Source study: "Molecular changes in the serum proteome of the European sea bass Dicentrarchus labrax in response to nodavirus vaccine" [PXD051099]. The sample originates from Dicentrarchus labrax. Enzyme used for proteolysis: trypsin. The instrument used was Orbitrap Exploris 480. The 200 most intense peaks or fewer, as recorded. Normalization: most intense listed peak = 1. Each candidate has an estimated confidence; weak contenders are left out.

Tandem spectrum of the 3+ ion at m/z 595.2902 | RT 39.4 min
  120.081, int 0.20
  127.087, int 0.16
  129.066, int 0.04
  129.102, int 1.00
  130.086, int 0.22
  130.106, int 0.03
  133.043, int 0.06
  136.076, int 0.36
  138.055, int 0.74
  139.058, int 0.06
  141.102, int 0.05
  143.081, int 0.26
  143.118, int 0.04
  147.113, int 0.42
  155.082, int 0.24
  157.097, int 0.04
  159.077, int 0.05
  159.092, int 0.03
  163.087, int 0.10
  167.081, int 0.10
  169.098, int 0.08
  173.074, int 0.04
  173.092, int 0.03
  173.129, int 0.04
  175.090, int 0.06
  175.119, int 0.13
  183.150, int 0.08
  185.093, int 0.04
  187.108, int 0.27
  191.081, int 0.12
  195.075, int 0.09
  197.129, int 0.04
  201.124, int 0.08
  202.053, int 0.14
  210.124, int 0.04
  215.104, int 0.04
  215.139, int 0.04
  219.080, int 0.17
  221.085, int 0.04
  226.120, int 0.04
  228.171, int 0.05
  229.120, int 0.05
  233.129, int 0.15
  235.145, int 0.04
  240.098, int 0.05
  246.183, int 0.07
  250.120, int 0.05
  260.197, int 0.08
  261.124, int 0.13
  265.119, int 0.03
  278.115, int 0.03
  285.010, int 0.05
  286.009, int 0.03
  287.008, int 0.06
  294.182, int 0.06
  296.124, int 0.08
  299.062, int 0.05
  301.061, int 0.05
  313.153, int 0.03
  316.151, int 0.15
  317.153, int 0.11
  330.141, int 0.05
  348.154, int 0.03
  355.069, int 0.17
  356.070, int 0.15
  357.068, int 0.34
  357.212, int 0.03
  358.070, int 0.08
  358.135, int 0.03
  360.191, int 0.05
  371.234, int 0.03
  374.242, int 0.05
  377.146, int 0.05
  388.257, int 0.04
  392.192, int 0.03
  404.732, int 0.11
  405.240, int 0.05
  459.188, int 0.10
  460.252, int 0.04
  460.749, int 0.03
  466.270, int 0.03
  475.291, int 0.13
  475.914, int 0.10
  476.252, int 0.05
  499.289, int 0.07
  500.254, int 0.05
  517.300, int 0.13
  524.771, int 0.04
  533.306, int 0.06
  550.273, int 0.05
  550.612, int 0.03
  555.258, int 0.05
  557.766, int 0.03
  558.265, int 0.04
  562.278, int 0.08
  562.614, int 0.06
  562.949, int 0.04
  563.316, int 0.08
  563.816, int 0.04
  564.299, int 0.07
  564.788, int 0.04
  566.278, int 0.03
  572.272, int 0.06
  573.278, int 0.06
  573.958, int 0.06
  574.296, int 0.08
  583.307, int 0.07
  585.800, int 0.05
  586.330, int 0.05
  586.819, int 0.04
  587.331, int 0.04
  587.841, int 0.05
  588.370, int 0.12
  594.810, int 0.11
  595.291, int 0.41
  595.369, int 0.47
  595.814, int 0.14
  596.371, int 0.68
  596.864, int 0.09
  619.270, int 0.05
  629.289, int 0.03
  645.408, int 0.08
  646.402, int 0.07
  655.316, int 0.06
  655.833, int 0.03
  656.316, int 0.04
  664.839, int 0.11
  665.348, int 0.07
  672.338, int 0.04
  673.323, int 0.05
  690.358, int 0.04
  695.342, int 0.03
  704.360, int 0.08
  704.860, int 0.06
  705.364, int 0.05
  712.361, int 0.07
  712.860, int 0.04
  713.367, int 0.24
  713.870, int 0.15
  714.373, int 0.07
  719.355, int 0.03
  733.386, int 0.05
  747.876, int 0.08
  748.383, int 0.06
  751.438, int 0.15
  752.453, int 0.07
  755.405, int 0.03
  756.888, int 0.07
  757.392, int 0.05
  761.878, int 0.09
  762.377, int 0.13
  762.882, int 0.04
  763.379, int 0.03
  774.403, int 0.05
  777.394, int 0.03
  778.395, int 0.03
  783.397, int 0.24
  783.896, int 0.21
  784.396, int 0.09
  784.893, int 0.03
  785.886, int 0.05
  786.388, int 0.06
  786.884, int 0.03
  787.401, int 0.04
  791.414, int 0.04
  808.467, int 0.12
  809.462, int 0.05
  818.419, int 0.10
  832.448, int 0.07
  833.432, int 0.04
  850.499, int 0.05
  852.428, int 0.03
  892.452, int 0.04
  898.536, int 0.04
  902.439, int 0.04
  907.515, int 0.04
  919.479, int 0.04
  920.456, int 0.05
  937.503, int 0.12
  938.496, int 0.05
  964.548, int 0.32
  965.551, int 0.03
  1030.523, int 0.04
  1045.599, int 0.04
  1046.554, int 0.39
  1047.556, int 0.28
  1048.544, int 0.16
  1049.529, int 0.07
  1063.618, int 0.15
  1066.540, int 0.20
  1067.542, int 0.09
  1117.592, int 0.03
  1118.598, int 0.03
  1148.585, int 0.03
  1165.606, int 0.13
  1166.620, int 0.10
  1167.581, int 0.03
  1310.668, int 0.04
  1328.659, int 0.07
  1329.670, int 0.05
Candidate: no peptide assigned